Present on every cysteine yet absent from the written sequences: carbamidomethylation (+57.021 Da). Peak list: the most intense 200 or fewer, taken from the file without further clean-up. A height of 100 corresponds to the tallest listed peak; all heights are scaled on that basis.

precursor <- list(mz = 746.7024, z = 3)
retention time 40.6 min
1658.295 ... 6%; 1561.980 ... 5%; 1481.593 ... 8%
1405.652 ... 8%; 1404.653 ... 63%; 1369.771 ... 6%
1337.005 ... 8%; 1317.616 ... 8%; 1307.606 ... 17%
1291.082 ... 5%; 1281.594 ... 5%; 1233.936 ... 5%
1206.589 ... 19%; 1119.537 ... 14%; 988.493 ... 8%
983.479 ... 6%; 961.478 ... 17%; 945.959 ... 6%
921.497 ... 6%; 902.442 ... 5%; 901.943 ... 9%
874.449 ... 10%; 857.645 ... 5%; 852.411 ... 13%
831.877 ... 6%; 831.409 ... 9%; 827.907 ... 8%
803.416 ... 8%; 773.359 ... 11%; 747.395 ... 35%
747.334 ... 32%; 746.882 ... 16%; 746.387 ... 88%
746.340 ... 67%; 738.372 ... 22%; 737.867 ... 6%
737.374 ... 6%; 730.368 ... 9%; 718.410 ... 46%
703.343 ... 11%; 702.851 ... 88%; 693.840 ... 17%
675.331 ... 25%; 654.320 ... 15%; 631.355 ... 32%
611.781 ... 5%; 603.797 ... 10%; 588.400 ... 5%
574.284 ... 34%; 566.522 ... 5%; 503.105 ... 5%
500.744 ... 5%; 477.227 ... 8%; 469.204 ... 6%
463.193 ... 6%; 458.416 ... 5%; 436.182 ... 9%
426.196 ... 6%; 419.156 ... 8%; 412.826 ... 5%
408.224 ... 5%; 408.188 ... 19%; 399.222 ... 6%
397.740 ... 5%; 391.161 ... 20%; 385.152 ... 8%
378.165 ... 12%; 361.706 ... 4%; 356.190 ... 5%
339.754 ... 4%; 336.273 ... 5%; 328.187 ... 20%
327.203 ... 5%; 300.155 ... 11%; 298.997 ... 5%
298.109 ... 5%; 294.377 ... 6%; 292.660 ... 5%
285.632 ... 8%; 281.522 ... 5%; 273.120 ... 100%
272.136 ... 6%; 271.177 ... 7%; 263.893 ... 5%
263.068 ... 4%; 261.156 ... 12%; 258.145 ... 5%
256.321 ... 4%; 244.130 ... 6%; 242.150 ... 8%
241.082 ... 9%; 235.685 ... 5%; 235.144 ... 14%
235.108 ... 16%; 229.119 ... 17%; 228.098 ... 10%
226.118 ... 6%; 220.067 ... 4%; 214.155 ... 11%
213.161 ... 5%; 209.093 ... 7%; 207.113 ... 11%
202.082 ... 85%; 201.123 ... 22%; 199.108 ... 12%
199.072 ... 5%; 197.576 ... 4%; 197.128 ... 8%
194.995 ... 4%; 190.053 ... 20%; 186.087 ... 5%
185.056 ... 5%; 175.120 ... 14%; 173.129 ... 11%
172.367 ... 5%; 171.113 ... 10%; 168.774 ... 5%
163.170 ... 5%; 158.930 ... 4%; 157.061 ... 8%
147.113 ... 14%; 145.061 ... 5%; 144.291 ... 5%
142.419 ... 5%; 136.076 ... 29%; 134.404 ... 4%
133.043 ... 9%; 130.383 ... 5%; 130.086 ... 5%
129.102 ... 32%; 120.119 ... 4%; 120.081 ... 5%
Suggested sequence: SNAYVDLAPTSGTSAKTPSEGGK
Chance of being right: 99%
Modified residues: none; Chemical formula: C94H152N26O37; Theoretical neutral mass: 2237.0812 Da; Backbone bonds with an ion: 17 of 22; From protein: Peroxisomal multifunctional enzyme type 2 (HSD17B4, P51659); Position in protein: 599-621; Taxon: Homo sapiens; Observed mass: 2237.085 Da; Residues whose order the peaks leave open: S1-N2, D6-L7, G12-T13, S19-E20
Marked peaks:
129.102 → y1-H2O
130.086 → y1-NH3
136.076 → immonium Y
145.061 → SG internal
147.113 → y1
171.113 → PT-CO internal
185.056 → b2-NH3
186.087 → NA internal
199.108 → PT internal
201.123 → DL-CO internal
202.082 → b2
207.113 → AY-CO internal
229.119 → DL internal
235.108 → AY internal
244.130 → y3-NH3
261.156 → y3
273.120 → b3
300.155 → DLA internal
327.203 → KTP internal
328.187 → VDL internal
378.165 → YVD internal
399.222 → VDLA internal
408.188 → a4
419.156 → b4-NH3
436.182 → b4
477.227 → y5
574.284 → y6
603.797 → y13 2+
654.320 → y14 2+
675.331 → y7
693.840 → y15-H2O 2+
702.851 → y15 2+
738.372 → y16 2+
803.416 → y8
852.411 → y18 2+
874.449 → y9
901.943 → y19 2+
902.442 → y19 2+ iso1
961.478 → y10
983.479 → y20 2+
1119.537 → b11
1206.589 → y13

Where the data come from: Species of origin: Homo sapiens. Experimental condition: clinical group: histologically normal; time: fetal; material: liver; extract: basic reversed-phase peptide fractionation; method: basic reversed-phase fractionation, LTQ Orbitrap Elite; fraction: 30. Frag. method: HCD.